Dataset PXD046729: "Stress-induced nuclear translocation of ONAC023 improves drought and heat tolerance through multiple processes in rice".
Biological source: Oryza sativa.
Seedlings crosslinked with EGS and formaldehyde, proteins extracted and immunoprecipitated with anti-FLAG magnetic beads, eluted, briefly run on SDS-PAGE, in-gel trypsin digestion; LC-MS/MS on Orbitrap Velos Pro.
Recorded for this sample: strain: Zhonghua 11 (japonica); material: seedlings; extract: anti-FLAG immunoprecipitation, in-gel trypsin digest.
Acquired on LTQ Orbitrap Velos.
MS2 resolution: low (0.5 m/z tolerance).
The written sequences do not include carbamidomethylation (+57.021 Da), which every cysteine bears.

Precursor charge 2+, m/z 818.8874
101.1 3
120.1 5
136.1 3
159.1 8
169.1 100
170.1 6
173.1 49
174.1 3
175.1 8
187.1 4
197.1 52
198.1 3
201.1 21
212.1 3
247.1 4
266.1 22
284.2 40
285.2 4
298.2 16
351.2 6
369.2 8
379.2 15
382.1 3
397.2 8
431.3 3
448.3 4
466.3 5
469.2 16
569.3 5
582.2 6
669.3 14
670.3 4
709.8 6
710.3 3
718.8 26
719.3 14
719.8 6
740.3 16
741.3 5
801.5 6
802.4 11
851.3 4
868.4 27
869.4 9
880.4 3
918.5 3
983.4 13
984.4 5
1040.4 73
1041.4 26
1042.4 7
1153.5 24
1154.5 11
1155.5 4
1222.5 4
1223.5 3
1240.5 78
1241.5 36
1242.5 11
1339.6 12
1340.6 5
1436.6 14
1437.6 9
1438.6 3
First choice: none found